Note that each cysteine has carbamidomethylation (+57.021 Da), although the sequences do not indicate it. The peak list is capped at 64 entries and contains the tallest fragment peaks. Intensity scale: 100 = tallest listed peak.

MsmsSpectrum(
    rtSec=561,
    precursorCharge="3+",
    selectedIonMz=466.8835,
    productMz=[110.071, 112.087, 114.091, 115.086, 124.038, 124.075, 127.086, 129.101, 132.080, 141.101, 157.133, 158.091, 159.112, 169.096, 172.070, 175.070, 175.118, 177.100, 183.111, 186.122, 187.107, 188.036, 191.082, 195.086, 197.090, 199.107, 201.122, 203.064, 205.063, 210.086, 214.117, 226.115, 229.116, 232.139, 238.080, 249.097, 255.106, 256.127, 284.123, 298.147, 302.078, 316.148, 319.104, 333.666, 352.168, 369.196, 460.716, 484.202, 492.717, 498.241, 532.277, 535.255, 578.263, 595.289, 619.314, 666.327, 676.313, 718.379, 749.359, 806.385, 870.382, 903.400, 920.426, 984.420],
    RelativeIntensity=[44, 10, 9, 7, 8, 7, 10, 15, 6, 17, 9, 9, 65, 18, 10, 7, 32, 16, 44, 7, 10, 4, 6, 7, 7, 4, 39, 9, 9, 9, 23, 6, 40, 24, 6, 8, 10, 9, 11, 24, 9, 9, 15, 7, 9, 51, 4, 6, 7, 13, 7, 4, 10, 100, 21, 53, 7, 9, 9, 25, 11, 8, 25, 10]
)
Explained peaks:
m/z 595.289: y5
m/z 159.112: int SV-CO
m/z 666.327: y6
m/z 369.196: y3
m/z 110.071: H immonium
m/z 229.116: b2
m/z 201.122: a2
m/z 175.118: y1
m/z 920.426: y9-CH4SO
m/z 806.385: y8-CH4SO
m/z 232.139: y2
m/z 298.147: y5(2+)
m/z 214.117: int VN
m/z 169.096: int AP
m/z 141.101: int AP-CO
m/z 319.104: int NGM(+15.99)
m/z 498.241: y4
m/z 870.382: y8
m/z 984.420: y9
m/z 172.070: int NG
m/z 187.107: int SV
m/z 578.263: y5-NH3
m/z 112.087: R-NH3 immonium
m/z 203.064: int DS
m/z 316.148: b3
m/z 352.168: y3-NH3
m/z 749.359: y7-CH4SO
m/z 158.091: y1-NH3
m/z 205.063: int GM(+15.99)
m/z 186.122: int VN-CO
m/z 195.086: int HG
m/z 175.070: int DS-CO
m/z 492.717: y9(2+)
m/z 333.666: y6(2+)
m/z 484.202: y9-NH3(2+)
m/z 460.716: y9-CH4SO(2+)
Peptide candidates: {"LDSVNGM(+15.99)APEHGR": 0.99}
PTMs: oxidation on M7 | Calculated mass: 1397.6358 Da | Share of listed intensity explained: 73% | Cleavages seen: 10 of 12 | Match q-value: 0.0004 | Protein match: Transcription termination factor Rho (rho, Q8CJR6) | Position in protein: 386-398 | Species: Streptomyces coelicolor | Order not shown by the fragments: L1-D2, G6-M7

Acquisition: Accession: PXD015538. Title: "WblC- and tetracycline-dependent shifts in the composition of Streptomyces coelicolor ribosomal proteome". Sample organism: Streptomyces coelicolor A3(2). Sample details: strain: A3(2); material: 70S ribosome fraction; genotype: wblC deletion mutant; treatment: tetracycline; dose: 0.25 µg/ml; time: 2 h. Proteins were cut into peptides with trypsin. Setup: Q Exactive, HCD.